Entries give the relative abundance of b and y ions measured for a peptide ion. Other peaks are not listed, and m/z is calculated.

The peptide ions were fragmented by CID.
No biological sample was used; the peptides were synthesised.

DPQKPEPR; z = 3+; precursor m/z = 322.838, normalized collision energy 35
136.589 <3> [y2^2+]
175.119 <54> [y1]
201.111 <10> [y3^2+]
213.087 <33> [b2]
235.124 <5> [b4^2+]
249.637 <29> [y4^2+]
272.172 <43> [y2]
283.650 <7> [b5^2+]
313.685 <100> [y5^2+]
341.146 <16> [b3]
348.172 <11> [b6^2+]
377.714 <59> [y6^2+]
396.698 <10> [b7^2+]
426.240 <53> [y7^2+]
469.241 <4> [b4]
498.267 <15> [y4]
566.293 <1> [b5]
626.362 <1> [y5]
695.336 <1> [b6]

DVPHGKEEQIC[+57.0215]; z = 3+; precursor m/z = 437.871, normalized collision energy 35
179.048 <28> [y1]
215.103 <15> [b2]
225.111 <1> [b4^2+]
292.133 <5> [y2]
312.155 <1> [b3]
317.669 <1> [b6^2+]
382.190 <2> [b7^2+]
403.689 <6> [y6^2+]
420.191 <11> [y3]
446.712 <2> [b8^2+]
449.214 <1> [b4]
500.729 <4> [y8^2+]
510.741 <11> [b9^2+]
549.234 <100> [y4]
549.256 <100> [y9^2+]
567.283 <89> [b10^2+]
598.790 <1> [y10^2+]
634.331 <1> [b6]
678.276 <1> [y5]
763.373 <1> [b7]
806.371 <1> [y6]
863.393 <1> [y7]
892.416 <1> [b8]
1000.452 <1> [y8]
1020.474 <1> [b9]

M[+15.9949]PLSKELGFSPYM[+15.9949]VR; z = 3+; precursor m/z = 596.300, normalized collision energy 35
175.119 <2> [y1]
211.115 <2> [y3^2+]
245.095 <6> [b2]
274.187 <3> [y2]
287.157 <4> [b5^2+]
292.647 <2> [y4^2+]
341.173 <55> [y5^2+]
351.678 <3> [b6^2+]
358.180 <12> [b3]
384.689 <34> [y6^2+]
408.220 <6> [b7^2+]
421.223 <6> [y3]
445.212 <6> [b4]
458.223 <10> [y7^2+]
510.265 <19> [b9^2+]
543.276 <16> [y9^2+]
553.781 <60> [b10^2+]
573.307 <11> [b5]
584.286 <82> [y4]
607.797 <2> [y10^2+]
671.845 <11> [y11^2+]
681.339 <100> [y5]
702.349 <5> [b6]
715.361 <40> [y12^2+]
757.357 <10> [b13^2+]
768.371 <35> [y6]
771.903 <21> [y13^2+]
806.891 <37> [b14^2+]
815.433 <7> [b7]
820.429 <25> [y14^2+]
872.455 <6> [b8]
915.439 <6> [y7]
972.461 <5> [y8]
1019.523 <6> [b9]
1106.555 <9> [b10]
1214.587 <1> [y10]

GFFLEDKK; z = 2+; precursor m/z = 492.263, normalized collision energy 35
147.113 <9> [y1]
205.097 <14> [b2]
260.142 <3> [y4^2+]
275.208 <93> [y2]
352.166 <55> [b3]
390.219 <100> [y6^2+]
390.235 <100> [y3]
419.211 <10> [b7^2+]
463.753 <40> [y7^2+]
465.250 <27> [b4]
519.277 <57> [y4]
594.292 <24> [b5]
632.361 <51> [y5]
709.319 <64> [b6]
779.430 <61> [y6]
837.414 <17> [b7]
926.498 <1> [y7]

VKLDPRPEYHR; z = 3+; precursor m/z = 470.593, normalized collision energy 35
171.131 <2> [b3^2+]
175.119 <8> [y1]
228.171 <6> [b2]
238.124 <1> [y3^2+]
277.171 <1> [b5^2+]
302.646 <1> [y4^2+]
312.178 <1> [y2]
341.255 <4> [b3]
351.172 <1> [y5^2+]
355.221 <3> [b6^2+]
429.222 <3> [y6^2+]
456.282 <86> [b4]
468.269 <1> [b8^2+]
475.241 <2> [y3]
477.749 <100> [y7^2+]
535.262 <2> [y8^2+]
549.801 <1> [b9^2+]
553.334 <2> [b5]
591.804 <18> [y9^2+]
618.330 <5> [b10^2+]
701.337 <7> [y5]
709.436 <1> [b6]
806.488 <1> [b7]

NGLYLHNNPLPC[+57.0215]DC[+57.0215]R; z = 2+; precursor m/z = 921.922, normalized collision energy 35
285.156 <3> [b3]
335.150 <42> [y2]
448.219 <4> [b4]
450.177 <3> [y3]
459.202 <1> [y7^2+]
512.254 <1> [b9^2+]
516.224 <3> [y8^2+]
561.303 <3> [b5]
568.796 <1> [b10^2+]
573.245 <1> [y9^2+]
610.207 <4> [y4]
617.322 <1> [b11^2+]
641.774 <16> [y10^2+]
697.338 <1> [b12^2+]
698.316 <26> [y11^2+]
698.362 <26> [b6]
707.260 <100> [y5]
779.848 <15> [y12^2+]
812.405 <19> [b7]
820.344 <5> [y6]
834.867 <2> [b14^2+]
836.390 <7> [y13^2+]
864.901 <6> [y14^2+]
917.397 <3> [y7]
926.448 <3> [b8]
1023.501 <4> [b9]
1031.440 <33> [y8]
1136.585 <61> [b10]
1145.483 <44> [y9]
1233.637 <2> [b11]
1282.542 <44> [y10]
1393.668 <3> [b12]
1395.626 <14> [y11]
1508.695 <51> [b13]
1558.689 <4> [y12]
1668.726 <3> [b14]

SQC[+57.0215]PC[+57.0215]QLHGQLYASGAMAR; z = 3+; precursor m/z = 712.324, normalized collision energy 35
216.098 <4> [b2]
246.156 <1> [y2]
332.166 <1> [y7^2+]
376.129 <10> [b3]
377.197 <3> [y3]
448.234 <2> [y4]
470.239 <1> [y9^2+]
473.181 <1> [b4]
505.255 <5> [y5]
506.210 <4> [b8^2+]
534.269 <2> [y10^2+]
534.721 <2> [b9^2+]
592.287 <8> [y6]
598.750 <5> [b10^2+]
631.309 <6> [y12^2+]
633.212 <4> [b5]
655.292 <8> [b11^2+]
663.324 <14> [y7]
736.824 <4> [b12^2+]
751.880 <1> [y14^2+]
761.271 <1> [b6]
772.343 <6> [b13^2+]
815.859 <6> [b14^2+]
826.388 <9> [y8]
831.896 <3> [y15^2+]
844.369 <1> [b15^2+]
874.355 <3> [b7]
879.888 <2> [b16^2+]
880.422 <100> [y16^2+]
939.472 <3> [y9]
960.437 <86> [y17^2+]
980.927 <2> [b18^2+]
1011.414 <2> [b8]
1024.467 <1> [y18^2+]
1067.530 <1> [y10]
1068.435 <1> [b9]
1124.552 <2> [y11]
1196.494 <1> [b10]
1261.611 <1> [y12]
1309.578 <1> [b11]
1502.753 <1> [y14]
1543.678 <1> [b13]

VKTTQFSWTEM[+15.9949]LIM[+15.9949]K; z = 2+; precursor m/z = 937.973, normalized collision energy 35
294.148 <9> [y2]
329.218 <4> [b3]
396.716 <1> [b7^2+]
407.232 <10> [y3]
430.266 <3> [b4]
449.225 <1> [y7^2+]
520.316 <6> [y4]
540.280 <6> [b9^2+]
542.264 <3> [y8^2+]
558.325 <14> [b5]
659.315 <3> [y10^2+]
667.352 <14> [y5]
678.319 <5> [b11^2+]
705.393 <25> [b6]
723.344 <4> [y11^2+]
734.861 <10> [b12^2+]
791.403 <8> [b13^2+]
792.425 <24> [b7]
796.394 <15> [y6]
824.391 <8> [y13^2+]
864.920 <8> [b14^2+]
888.439 <21> [y14^2+]
897.442 <100> [y7]
978.504 <26> [b8]
1079.552 <13> [b9]
1083.521 <25> [y8]
1170.553 <54> [y9]
1208.595 <20> [b10]
1317.622 <45> [y10]
1355.630 <7> [b11]
1445.680 <12> [y11]
1468.714 <15> [b12]
1546.728 <14> [y12]
1581.798 <31> [b13]
1647.776 <27> [y13]
1728.833 <4> [b14]
1775.871 <1> [y14]

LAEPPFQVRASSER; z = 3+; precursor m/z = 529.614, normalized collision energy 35
175.119 <1> [y1]
185.128 <11> [b2]
239.616 <1> [y4^2+]
304.162 <1> [y2]
314.171 <11> [b3]
353.186 <3> [y6^2+]
391.194 <1> [y3]
402.720 <3> [y7^2+]
411.224 <1> [b4]
466.749 <2> [y8^2+]
478.226 <1> [y4]
508.277 <1> [b5]
519.790 <1> [b9^2+]
540.283 <1> [y9^2+]
549.263 <1> [y5]
555.309 <1> [b10^2+]
588.810 <9> [y10^2+]
637.336 <100> [y11^2+]
655.345 <1> [b6]
701.857 <49> [y12^2+]
706.862 <1> [b13^2+]
737.376 <8> [y13^2+]
783.404 <1> [b7]
882.472 <1> [b8]
1079.559 <1> [y9]